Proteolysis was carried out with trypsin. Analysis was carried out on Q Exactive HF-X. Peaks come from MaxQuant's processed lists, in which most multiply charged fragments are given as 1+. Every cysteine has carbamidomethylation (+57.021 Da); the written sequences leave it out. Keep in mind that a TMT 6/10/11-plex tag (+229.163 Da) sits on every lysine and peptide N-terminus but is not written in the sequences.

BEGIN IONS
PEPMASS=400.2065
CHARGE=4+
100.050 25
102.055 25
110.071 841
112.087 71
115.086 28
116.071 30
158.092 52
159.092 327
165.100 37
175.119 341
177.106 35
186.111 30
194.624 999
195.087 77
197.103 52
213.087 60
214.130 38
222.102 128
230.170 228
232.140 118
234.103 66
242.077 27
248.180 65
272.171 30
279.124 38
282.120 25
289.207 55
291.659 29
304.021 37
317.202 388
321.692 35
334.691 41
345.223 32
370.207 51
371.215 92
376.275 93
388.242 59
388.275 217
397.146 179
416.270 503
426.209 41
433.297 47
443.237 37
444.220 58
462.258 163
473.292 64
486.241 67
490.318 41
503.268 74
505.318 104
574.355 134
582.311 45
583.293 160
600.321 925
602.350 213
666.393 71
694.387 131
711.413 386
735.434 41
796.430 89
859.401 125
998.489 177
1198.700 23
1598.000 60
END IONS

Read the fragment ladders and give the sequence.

The precursor at m/z 400.2065, charge 4+, has a neutral mass of 1596.797 Da.

y series from the C-terminal end, starting value H2O + H+ (19.018):
y1 175.119: +156.101 = R
y3 388.242: +213.123 = a gap, perhaps G + R, or N + V
y4 503.268: +115.026 = tentatively D
y5 600.321: +97.053 = P
y ion 859.401: +259.080 = a gap, perhaps C(+57.02) + V, or M + Q
Last y ion to whole peptide (MH+): 738.40 = unidentified residues

b series, reading in from the N-terminus, initial value a proton (1.007):
b1 317.202: +316.195 = S with the terminal +229.16
b2 416.270: +99.068 = V
b3 602.350: +186.080 = W
b5 796.430: +194.080 = a gap, perhaps G + H
b7 998.489: +202.059 = a gap, perhaps A + M, or D + S

From b 602.350, y 859.401 and the neutral mass: 137.06 = H
From b 796.430, y 859.401 and the neutral mass: 57.02 = G

From these steps alone: SVWHG(202.059 Da)P(115.026 Da)(213.123 Da)R.

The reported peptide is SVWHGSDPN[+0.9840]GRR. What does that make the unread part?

202.059 = SD (calculated 202.059)
115.026 = N[+0.9840] (calculated 115.027)
213.123 = GR (calculated 213.123)
The whole peptide comes to 1596.796 Da, against 1596.797 measured.

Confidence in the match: firm
Annotation: 110.071 (immonium H) | 112.087 (immonium R-NH3) | 158.092 (y(1)-NH3) | 159.092 (immonium W) | 175.119 (y(1)) | 186.111 (y(3)-NH3^2+) | 194.624 (y(3)^2+) | 195.087 (internal-HG) | 213.087 (internal-DP) | 214.130 (internal-GR) | 230.170 (tag ion) | 282.120 (internal-HGS) | 289.207 (a(1)) | 317.202 (b(1)) | 370.207 (b(4)^2+) | 371.215 (y(3)-NH3) | 388.242 (y(3)) | 388.275 (a(2)) | 397.146 (internal-HGSD) | 416.270 (b(2)) | 426.209 (internal-PN[+0.9840]GR) | 486.241 (y(4)-NH3) | 503.268 (y(4)) | 574.355 (a(3)) | 583.293 (y(5)-NH3) | 600.321 (y(5)) | 602.350 (b(3)) | 796.430 (b(5)) | 859.401 (y(8)) | 998.489 (b(7))